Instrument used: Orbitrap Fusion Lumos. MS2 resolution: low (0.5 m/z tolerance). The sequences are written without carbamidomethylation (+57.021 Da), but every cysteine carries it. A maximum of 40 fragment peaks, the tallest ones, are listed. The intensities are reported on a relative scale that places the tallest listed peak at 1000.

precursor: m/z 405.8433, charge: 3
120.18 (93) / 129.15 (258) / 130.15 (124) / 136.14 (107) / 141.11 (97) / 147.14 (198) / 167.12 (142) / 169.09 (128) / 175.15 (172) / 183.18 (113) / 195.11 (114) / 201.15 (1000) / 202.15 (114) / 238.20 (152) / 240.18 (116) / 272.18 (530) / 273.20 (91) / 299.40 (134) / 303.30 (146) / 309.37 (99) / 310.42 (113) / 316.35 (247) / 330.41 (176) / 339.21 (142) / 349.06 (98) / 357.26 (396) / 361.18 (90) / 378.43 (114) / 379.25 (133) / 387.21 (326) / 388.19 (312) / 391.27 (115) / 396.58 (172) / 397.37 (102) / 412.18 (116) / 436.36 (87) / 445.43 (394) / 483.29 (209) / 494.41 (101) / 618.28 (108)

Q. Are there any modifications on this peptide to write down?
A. Yes, list phosphorylation on S9.

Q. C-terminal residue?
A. R = arginine.

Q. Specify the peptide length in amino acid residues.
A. Residue count: 11.

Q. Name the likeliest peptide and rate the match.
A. DLPDGHAAS(ph)PR
Match confidence: 99%
Other candidates: -

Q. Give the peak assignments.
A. a2 = 201.15, y2 = 272.18, y9-H3PO4++ or y8++ = 445.43, y5-H3PO4 = 483.29, y1 = 175.15, y4-H3PO4 = 412.18, y9++ = 494.41

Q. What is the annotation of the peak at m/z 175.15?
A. The peak at m/z 175.15 comes from y1, that is, the last residue (R), charge 1+.